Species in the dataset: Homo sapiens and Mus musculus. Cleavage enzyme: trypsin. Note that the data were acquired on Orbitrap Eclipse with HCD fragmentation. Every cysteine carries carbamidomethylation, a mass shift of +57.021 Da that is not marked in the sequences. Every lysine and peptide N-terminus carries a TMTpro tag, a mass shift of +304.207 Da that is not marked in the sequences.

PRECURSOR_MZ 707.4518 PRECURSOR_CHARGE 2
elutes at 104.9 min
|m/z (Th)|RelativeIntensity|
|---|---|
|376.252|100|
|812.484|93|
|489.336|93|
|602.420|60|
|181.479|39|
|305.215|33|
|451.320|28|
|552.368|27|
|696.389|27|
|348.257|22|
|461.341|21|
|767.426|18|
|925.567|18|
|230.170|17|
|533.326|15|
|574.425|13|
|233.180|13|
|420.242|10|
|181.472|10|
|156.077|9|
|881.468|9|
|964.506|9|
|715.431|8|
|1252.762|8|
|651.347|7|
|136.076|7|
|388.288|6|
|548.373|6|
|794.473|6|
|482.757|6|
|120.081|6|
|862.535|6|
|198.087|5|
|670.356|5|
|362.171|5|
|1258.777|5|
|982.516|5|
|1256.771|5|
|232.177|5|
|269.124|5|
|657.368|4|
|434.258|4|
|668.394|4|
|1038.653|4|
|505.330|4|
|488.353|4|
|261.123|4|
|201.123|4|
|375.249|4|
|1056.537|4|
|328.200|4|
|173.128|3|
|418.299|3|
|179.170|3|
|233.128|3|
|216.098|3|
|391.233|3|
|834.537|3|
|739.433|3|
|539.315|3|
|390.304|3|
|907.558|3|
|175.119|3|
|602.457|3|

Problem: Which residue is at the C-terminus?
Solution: K, lysine.

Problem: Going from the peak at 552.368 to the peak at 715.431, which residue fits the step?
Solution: It works out to 163.063, which fits tyrosine (Y) (residue mass 163.063).

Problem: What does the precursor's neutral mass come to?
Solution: Multiplying (m/z − 1.00728) by 2 gives a neutral mass of 1412.889 Da.

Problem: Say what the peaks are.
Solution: 451.320 is y1 | 552.368 is y2 | 715.431 is y3 | 812.484 is y4 | 925.567 is y5 | 1038.653 is y6 | 376.252 is b1 | 489.336 is b2 | 602.420 is b3 | 862.535 is b5 | 794.473 is y4-H2O | 907.558 is y5-H2O | 348.257 is a1 | 461.341 is a2 | 574.425 is a3 | 834.537 is a5 | 233.128 is int PY-CO | 261.123 is int PY | 362.171 is int PYT | 136.076 is immonium Y | 305.215 is tag ion

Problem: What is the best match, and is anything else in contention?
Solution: {"AILPYTK": "confident"}

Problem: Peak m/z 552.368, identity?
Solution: The ion observed at m/z 552.368 is y2. It represents the last 2 residues (TK), charge 1+.

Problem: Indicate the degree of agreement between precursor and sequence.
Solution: By calculation the m/z is 707.4517, which means an error of +0.2 ppm.